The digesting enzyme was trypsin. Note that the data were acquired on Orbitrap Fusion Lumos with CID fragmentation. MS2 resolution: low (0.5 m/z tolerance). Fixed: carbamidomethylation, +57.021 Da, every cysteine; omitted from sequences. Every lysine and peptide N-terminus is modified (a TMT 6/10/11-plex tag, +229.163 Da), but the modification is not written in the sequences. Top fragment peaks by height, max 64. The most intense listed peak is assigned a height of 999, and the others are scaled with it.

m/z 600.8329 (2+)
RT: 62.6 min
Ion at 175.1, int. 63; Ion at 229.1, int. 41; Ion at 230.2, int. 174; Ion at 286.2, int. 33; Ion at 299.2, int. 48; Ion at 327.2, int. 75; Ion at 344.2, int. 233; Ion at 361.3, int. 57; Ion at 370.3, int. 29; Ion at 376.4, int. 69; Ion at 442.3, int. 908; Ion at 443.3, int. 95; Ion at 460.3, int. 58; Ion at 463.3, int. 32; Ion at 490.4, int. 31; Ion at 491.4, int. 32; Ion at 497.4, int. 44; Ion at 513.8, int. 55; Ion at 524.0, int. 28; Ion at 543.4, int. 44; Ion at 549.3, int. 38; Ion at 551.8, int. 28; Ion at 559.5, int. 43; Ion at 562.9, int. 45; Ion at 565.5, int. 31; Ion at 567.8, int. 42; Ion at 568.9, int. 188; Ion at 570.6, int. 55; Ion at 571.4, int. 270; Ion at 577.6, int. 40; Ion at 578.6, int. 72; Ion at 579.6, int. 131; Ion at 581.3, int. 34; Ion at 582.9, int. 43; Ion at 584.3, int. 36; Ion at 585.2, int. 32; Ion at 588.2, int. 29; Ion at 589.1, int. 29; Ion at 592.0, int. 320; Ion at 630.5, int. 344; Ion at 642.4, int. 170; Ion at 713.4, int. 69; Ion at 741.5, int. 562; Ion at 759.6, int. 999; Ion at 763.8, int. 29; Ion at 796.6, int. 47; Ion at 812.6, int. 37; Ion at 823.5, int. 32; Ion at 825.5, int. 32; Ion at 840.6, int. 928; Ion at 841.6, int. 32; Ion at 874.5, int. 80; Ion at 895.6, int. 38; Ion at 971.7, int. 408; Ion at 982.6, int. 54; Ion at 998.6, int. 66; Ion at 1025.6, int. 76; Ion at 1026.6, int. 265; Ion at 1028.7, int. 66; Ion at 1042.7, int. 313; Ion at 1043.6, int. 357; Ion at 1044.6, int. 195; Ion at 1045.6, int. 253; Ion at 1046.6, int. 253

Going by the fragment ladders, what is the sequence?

Converting the precursor at m/z 600.8329 (2+) to neutral mass gives 1199.651 Da.

We read the y series from the C-terminus, starting from water plus a proton (19.018):
y1 175.1: +156.1 = R
y2 361.3: +186.2 = W
y3 460.3: +99.0 = V
y4 559.5: +99.2 = V
y5 630.5: +71.0 = A
y6 759.6: +129.1 = E
y7 874.5: +114.9 = D
Gap from the last y ion to MH+: 326.2 = P with the terminal +229.16

From a start of one proton (1.007), the b ions read from the N-terminal end:
b1 327.2: +326.2 = P with the terminal +229.16
b2 442.3: +115.1 = D
b3 571.4: +129.1 = E
b4 642.4: +71.0 = A
b5 741.5: +99.1 = V
b6 840.6: +99.1 = V
b7 1026.6: +186.0 = W
From the end of the b ladder to the whole peptide (MH+, less water): 156.0 = R

The assignment is PDEAVVWR, and calculation gives its mass as 1199.650 Da.

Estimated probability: 0.99
Assignments: {"175.1": "y(1)", "361.3": "y(2)", "460.3": "y(3)", "559.5": "y(4)", "630.5": "y(5)", "759.6": "y(6)", "874.5": "y(7)", "327.2": "b(1)", "442.3": "b(2)", "571.4": "b(3)", "642.4": "b(4)", "741.5": "b(5)", "840.6": "b(6)", "1026.6": "b(7)", "344.2": "y(2)-NH3", "543.4": "a(3)", "713.4": "a(5)", "812.6": "a(6)", "998.6": "a(7)", "592.0": "parent-H2O++", "841.6": "b(6) isotope"}